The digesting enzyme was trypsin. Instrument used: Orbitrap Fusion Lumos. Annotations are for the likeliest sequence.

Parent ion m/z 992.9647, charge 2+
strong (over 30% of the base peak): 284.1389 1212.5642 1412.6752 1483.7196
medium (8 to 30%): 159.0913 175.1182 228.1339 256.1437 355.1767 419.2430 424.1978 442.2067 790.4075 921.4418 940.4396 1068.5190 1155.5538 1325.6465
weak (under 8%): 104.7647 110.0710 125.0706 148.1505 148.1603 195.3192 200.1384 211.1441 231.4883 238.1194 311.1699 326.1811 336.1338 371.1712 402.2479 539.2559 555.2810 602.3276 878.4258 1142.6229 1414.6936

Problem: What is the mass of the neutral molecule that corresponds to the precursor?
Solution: The calculation (m/z − 1.00728) × 2 returns 1983.915 Da.

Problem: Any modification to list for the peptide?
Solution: None.

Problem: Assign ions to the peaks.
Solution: 175.1182: y1 +R, 402.2479: y3 +QV, 602.3276: y5 +AE, 790.4075: y7 +ST, 921.4418: y8 +M, 1068.5190: y9 +F, 1155.5538: y10 +S, 1212.5642: y11 +G, 1325.6465: y12 +L, 1412.6752: y13 +S, 1483.7196: y14 +A, 200.1384: internal QV-CO, 228.1339: internal QV, 256.1437: internal PW-CO, 284.1389: internal PW, 355.1767: internal PWA, 371.1712: internal SPW, 442.2067: internal SPWA, 159.0913: imm. W

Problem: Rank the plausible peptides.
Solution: MSPWASLGSFMSTAEQVR
Confidence: 99%

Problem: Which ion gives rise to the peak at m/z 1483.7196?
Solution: The peak at m/z 1483.7196 is y14: the last 14 residues (ASLGSFMSTAEQVR), charge 1+.

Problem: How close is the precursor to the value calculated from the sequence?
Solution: Computed m/z 992.9664, giving -1.7 ppm error.